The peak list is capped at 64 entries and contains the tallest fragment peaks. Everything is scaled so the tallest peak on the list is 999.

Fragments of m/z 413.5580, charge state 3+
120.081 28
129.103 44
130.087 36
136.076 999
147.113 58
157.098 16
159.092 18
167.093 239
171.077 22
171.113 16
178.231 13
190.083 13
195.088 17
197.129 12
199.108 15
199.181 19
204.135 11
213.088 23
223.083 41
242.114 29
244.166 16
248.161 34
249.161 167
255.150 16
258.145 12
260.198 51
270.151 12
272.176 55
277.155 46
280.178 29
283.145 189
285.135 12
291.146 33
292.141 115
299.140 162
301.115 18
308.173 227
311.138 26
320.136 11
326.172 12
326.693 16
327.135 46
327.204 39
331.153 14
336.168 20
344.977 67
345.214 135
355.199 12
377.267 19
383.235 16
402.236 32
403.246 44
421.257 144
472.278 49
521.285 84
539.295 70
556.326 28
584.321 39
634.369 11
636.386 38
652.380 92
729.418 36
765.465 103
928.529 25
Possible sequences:
* FYYLIH(cam)PTK (75%)
Fragment ions: 147.113: y1 +K | 248.161: y2 +T | 345.214: y3 +P | 539.295: y4 +H(cam) | 270.151: y4^2+ | 652.380: y5 +I | 326.693: y5^2+ | 765.465: y6 +L | 383.235: y6^2+ | 928.529: y7 +Y | 311.138: b2 +FY | 129.103: y1-H2O | 130.087: y1-NH3 | 327.204: y3-H2O | 521.285: y4-H2O | 634.369: y5-H2O | 283.145: a2 | 171.113: internal PT-CO | 199.108: internal PT | 249.161: internal YL-CO | 277.155: internal YL | 280.178: internal IH(cam)-CO | 292.141: internal H(cam)P | 299.140: internal YY-CO | 308.173: internal IH(cam) | 327.135: internal YY | 421.257: internal LIH(cam) | 584.321: internal YLIH(cam) | 120.081: immonium F | 136.076: immonium Y

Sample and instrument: This one is from Homo sapiens. Experimental condition: material: annulus fibrosus; clinical group: adolescent idiopathic scoliosis (young, non-degenerated); treatment: ex vivo explant culture with heavy arginine and lysine in hypoxia (1% oxygen); time: 7 days; medium: arginine- and lysine-free alpha-MEM with 10% dialysed FBS, Arg6 and Lys4. Enzyme: trypsin. For these measurements the instrument was Orbitrap Fusion Lumos and fragmentation was done by HCD.